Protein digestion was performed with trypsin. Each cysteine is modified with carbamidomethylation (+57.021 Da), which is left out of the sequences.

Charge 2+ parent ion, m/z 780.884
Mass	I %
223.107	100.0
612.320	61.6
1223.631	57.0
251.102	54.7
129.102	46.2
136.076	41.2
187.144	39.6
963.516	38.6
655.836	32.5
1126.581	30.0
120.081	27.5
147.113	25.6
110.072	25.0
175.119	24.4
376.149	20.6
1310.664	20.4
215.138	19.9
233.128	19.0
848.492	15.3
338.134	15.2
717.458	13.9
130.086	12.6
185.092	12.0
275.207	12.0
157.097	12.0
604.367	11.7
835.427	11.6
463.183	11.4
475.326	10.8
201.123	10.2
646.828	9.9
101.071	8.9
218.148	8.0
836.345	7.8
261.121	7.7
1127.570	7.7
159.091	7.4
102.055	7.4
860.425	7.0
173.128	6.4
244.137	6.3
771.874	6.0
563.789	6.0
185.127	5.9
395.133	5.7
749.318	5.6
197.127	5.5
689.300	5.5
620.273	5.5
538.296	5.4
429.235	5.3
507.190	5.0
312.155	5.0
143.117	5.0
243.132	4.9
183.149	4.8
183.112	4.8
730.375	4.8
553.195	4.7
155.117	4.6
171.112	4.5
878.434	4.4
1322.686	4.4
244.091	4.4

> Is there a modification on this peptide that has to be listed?
No, none to report.

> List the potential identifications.
SYSPYDMLESIKK - high

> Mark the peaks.
147.113 y1
275.207 y2
475.326 y4
604.367 y5
848.492 y7
963.516 y8
1126.581 y9
563.789 y9^2
1223.631 y10
612.320 y10^2
1310.664 y11
655.836 y11^2
251.102 b2
338.134 b3
129.102 y1-18
130.086 y1-17
646.828 y11-18^2
223.107 a2
771.874 p-18^2
157.097 int SP-28
173.128 int SI-28
183.112 int SI-18
185.092 int SP
201.123 int SI
215.138 int LE-28
233.128 int PY-28
243.132 int LE
261.121 int PY
376.149 int PYD
463.183 int SPYD
507.190 int PYDM
620.273 int PYDML
749.318 int PYDMLE
102.055 E immonium
136.076 Y immonium

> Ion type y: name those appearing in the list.
y1, y2, y4, y5, y7, y8, y9, y10 and y11.